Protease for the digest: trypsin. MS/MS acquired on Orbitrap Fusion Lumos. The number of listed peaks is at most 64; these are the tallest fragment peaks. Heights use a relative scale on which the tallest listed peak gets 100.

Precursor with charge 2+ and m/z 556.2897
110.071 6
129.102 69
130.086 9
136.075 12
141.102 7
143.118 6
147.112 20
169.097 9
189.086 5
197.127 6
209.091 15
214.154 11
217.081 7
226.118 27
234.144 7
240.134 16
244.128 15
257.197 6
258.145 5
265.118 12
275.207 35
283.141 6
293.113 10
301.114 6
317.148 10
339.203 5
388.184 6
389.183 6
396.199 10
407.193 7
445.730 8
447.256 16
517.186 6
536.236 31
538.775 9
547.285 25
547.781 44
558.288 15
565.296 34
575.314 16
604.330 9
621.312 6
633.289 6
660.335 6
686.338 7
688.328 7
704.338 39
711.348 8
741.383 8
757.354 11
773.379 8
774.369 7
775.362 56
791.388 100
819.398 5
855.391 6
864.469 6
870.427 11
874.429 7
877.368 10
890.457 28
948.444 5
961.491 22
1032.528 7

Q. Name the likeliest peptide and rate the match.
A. QIEHTLNEK
ID confidence: high, 99%
Runners-up: n/a

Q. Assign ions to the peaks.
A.
m/z 129.102: y1-18
m/z 547.781: parent-17^2
m/z 547.285: parent-18^2
m/z 147.112: y1
m/z 214.154: a2
m/z 870.427: y7
m/z 130.086: y1-17
m/z 604.330: y5
m/z 741.383: y6
m/z 110.071: imm. H
m/z 819.398: b7-17
m/z 258.145: y2-18
m/z 948.444: b8-17
Probably co-isolated: DKYEPAAVSEQGDKK, charge 3, m/z 555.61; its peaks: b2 244.128, y2 275.207, b3 407.193, y4 447.256, b4 536.236, y5 575.314, b5 633.289, b7 775.362, y7 791.388, b8 874.429, y8 890.457, y9 961.491, y10 1032.528